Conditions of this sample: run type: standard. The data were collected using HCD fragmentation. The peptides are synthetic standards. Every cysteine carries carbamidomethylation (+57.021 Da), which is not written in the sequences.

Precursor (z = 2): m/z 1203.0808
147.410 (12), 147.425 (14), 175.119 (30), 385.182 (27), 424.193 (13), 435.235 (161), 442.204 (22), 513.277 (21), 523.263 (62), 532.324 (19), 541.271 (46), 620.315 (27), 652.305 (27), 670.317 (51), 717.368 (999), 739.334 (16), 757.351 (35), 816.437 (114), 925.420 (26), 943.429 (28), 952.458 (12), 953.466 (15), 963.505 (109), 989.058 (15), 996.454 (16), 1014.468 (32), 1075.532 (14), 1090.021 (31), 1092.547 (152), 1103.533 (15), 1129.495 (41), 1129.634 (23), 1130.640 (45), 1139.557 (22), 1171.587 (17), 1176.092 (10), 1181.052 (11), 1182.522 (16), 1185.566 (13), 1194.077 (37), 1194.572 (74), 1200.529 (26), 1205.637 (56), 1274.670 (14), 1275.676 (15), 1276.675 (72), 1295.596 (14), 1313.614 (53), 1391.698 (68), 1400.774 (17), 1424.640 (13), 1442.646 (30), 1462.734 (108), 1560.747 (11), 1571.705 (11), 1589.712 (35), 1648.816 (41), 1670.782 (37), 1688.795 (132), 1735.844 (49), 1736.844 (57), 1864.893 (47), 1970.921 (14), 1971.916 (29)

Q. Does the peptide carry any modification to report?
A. No modification to report.

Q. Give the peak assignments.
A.
175.119  y1 +R
435.235  y3 +PY
620.315  y5 +GQ
717.368  y6 +P
816.437  y7 +V
963.505  y8 +F
1092.547  y9 +E
1205.637  y10 +I
1276.675  y11 +A
1391.698  y12 +D
1462.734  y13 +A
1648.816  y14 +W
1735.844  y15 +S
1864.893  y16 +E
1103.533  y21 2+
385.182  b6
442.204  b7 +G
541.271  b8 +V
670.317  b9 +E
757.351  b10 +S
943.429  b11 +W
1014.468  b12 +A
1129.495  b13 +D
1200.529  b14 +A
1313.614  b15 +I
1442.646  b16 +E
1589.712  b17 +F
1688.795  b18 +V
1970.921  b21 +PGQ
424.193  b7-H2O
523.263  b8-H2O
652.305  b9-H2O
739.334  b10-H2O
925.420  b11-H2O
996.454  b12-H2O
1182.522  b14-H2O
1295.596  b15-H2O
1424.640  b16-H2O
1571.705  b17-H2O
1670.782  b18-H2O
513.277  a8
1194.077  prec-H2O 2+
1194.572  prec-NH3 2+
1736.844  y15 M+1
1971.916  b21 M+1

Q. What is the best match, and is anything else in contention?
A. {"GAAGGAGVESWADAIEFVPGQPYR": 0.99}

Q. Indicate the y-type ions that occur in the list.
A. y1, y3, y5, y6, y7, y8, y9, y10, y11, y12, y13, y14, y15, y16 and y21.

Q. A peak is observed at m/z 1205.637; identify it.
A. The annotation at m/z 1205.637 is y10, which stands for the last 10 residues (IEFVPGQPYR), charge 1+.